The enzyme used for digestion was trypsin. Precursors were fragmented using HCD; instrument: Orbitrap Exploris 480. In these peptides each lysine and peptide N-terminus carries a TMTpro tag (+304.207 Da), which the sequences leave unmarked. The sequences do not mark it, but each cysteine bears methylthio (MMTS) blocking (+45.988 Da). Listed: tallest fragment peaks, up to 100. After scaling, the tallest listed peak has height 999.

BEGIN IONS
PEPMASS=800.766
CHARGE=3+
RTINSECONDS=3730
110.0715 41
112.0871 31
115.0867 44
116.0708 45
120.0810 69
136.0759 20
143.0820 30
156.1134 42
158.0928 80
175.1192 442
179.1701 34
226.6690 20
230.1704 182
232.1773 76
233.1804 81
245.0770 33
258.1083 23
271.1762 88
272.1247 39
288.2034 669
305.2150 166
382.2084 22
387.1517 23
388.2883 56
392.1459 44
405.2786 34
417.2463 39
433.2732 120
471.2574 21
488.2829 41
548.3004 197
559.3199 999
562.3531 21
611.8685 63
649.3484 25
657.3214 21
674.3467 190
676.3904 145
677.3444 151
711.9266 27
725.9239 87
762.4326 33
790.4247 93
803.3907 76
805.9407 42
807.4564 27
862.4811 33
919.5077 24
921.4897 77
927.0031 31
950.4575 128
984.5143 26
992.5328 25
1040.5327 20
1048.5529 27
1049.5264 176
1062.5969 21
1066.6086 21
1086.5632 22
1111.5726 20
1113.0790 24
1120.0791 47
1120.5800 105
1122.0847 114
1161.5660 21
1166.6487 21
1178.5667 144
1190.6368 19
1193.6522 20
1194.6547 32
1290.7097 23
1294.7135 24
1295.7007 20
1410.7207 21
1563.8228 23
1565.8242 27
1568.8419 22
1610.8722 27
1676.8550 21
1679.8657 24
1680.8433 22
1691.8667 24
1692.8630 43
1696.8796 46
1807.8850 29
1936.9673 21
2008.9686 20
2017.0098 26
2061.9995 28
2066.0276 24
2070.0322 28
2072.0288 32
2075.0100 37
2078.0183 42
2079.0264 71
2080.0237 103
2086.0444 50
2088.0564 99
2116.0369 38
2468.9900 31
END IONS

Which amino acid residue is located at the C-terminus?
Arginine, R.

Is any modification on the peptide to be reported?
No, none to report.

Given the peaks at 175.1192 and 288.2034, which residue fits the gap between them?
The two peaks differ by 113.0842; this matches leucine or isoleucine (L/I), residue mass 113.0841.

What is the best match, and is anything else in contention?
QDELKEVFEDAAEIR
Certainty: 99%

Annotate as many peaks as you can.
175.12	y1
288.20	y2
417.25	y3
488.28	y4
559.32	y5
674.35	y6
803.39	y7
950.46	y8
1049.53	y9
1178.57	y10
1610.87	y11
805.94	y11²⁺
862.48	y12²⁺
927.00	y13²⁺
984.51	y14²⁺
433.27	b1
548.30	b2
677.34	b3
790.42	b4
611.87	b5²⁺
676.39	b6²⁺
725.92	b7²⁺
921.49	b10²⁺
992.53	b12²⁺
158.09	y1-NH3
271.18	y2-NH3
471.26	y4-NH3
657.32	y6-NH3
405.28	a1
649.35	a3
762.43	a4
115.09	int. AA-CO
143.08	int. AA
245.08	int. DE
258.11	int. DAA
272.12	int. AAE
387.15	int. EDAA
392.15	int. FED
562.35	int. KE
112.09	R-NH3 immonium
120.08	F immonium
305.22	whole tag

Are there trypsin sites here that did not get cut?
The sequence shows 1: after K5.

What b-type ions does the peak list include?
b1, b2, b3, b4, b5, b6, b7, b10 and b12.

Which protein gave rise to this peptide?
Nucleolin (NCL, P19338), residues 406 to 420.